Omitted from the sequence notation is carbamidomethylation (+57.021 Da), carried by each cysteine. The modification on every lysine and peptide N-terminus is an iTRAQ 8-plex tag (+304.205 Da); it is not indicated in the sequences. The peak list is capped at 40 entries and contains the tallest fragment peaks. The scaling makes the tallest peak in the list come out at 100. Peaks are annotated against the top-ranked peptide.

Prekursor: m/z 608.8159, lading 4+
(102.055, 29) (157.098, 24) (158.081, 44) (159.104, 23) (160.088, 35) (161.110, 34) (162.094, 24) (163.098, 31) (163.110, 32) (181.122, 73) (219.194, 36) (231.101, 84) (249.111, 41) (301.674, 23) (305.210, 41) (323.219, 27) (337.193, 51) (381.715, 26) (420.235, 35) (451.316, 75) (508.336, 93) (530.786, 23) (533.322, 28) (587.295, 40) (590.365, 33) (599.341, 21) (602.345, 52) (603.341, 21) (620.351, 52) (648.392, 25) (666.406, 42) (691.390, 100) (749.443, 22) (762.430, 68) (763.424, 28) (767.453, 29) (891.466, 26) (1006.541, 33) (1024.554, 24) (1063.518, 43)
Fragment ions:
  451.316 y1 +K
  508.336 y2 +G
  666.406 y4 +GT
  767.453 y5 +T
  1024.554 y8 +GAE
  420.235 b1 +D
  533.322 b2 +I
  620.351 b3 +S
  691.390 b4 +A
  762.430 b5 +A
  891.466 b6 +E
  1063.518 b8 +GD
  648.392 y4-H2O
  749.443 y5-H2O
  1006.541 y8-H2O
  602.345 b3-H2O
  157.098 VG internal
  102.055 immonium E
  305.210 whole tag
Possible identities:
1. DISAAEGDVM(+15.99)VGAETGTGK	very strong
Modifications: oxidation on M10 | Mass error: -0.7 ppm | Intensity explained: 53% | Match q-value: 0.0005 | Protein: P-loop containing nucleoside triphosphate hydrolase protein (PHATRDRAFT_45898, B7FZ31) | Observed mass: 2431.234 Da | Order not fixed by the main ion series: G7-D8, V9-V11, G12-E14, G16-T17

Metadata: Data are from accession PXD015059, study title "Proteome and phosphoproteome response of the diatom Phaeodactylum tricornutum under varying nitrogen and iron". The analysed material came from Phaeodactylum tricornutum. Sample conditions: material: cells. Digestion protease: trypsin. What were the spectra measured on? LTQ Orbitrap Velos.